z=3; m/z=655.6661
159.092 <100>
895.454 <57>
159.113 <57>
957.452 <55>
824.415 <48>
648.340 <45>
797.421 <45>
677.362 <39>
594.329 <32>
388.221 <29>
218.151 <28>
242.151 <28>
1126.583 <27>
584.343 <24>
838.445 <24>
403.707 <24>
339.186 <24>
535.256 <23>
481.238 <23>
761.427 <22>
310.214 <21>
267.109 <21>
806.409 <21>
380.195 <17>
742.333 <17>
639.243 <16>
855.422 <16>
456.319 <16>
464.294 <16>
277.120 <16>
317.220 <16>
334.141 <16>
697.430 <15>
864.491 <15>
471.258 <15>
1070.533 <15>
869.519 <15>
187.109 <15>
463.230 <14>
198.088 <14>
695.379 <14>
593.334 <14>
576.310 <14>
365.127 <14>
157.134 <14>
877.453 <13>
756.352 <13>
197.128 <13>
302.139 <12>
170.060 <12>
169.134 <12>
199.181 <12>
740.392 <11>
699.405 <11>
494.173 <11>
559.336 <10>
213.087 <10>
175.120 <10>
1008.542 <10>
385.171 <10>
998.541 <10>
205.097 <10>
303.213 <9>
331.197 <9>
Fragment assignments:
y2 +AK: 218.151
y3 +V: 317.220
y3²⁺: 159.113
y4 +F: 464.294
y5 +E: 593.334
y6 +F: 740.392
y7 +G: 797.421
y8 +C[+57.0215]: 957.452
y9 +L: 1070.533
b2 +HE: 267.109
b3 +I: 380.195
b4 +T: 481.238
b5 +L: 594.329
b6 +T: 695.379
b7 +E: 824.415
b8 +A: 895.454
b9 +L: 1008.542
b4-H2O: 463.230
b5-H2O: 576.310
b6-H2O: 677.362
b6-H2O²⁺: 339.186
b7-H2O: 806.409
b7-H2O²⁺: 403.707
b8-H2O: 877.453
GF internal: 205.097
FE internal: 277.120
GFE internal: 334.141
C[+57.0215]GF internal: 365.127
C[+57.0215]GFE internal: 494.173
Top hit: HEITLTEALC[+57.0215]GFEFVAK [99%]
Mods: carbamidomethylation on C10 | Molecular formula: C89H137N21O27S | Calculated mass: 1963.9713 Da | Precursor mass error: +2.6 ppm | Matched intensity: 51% | Bond coverage: 14 of 16 | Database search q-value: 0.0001 | Stretches of unproven order: H1-E2, A16-K17

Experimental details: The sample was sourced from Bombyx mori. Sample details: material: whole animal; time: egg, freshly laid (white); stage: egg. Cleaved with trypsin. Spectra were recorded on Orbitrap Exploris 480 using HCD fragmentation.